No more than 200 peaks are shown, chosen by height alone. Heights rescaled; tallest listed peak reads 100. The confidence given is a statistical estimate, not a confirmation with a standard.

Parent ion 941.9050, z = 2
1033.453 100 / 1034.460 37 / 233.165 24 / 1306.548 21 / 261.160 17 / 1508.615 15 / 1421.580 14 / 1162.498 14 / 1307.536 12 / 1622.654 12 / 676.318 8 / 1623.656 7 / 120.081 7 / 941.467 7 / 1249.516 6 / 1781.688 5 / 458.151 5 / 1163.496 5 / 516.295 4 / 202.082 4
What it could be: {"IFNSDGSEPEMC[Carbamidomethyl]GNGIR": "99%"}
Modified residues: carbamidomethylation on C12; Share of listed intensity explained: 91%; Bonds covered: 9 of 16; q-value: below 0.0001; Source protein: diaminopimelate epimerase (A0A3Q7HXP3); Residues: 141-157; Measured neutral mass: 1881.795 Da
Ions assigned: F immonium (120.081), internal NS (202.082), a2 (233.165), b2 (261.160), y5 (516.295), y6 (676.318), y9 (1033.453), y9 M+1 (1034.460), y10 (1162.498), y10 M+1 (1163.496), y11 (1249.516), y12 (1306.548), y13 (1421.580), y14 (1508.615), y15 (1622.654), y15 M+1 (1623.656)

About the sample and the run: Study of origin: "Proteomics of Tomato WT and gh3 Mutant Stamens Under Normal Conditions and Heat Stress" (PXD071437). The specimen is from Solanum lycopersicum. Stamens ground, lysed in SDT buffer, FASP tryptic digestion, nano-UPLC coupled to Q Exactive Plus orbitrap mass spectrometer. Recorded for this sample: strain: Micro-Tom; material: stamens from 10 mm floral buds. Protein cleavage by trypsin.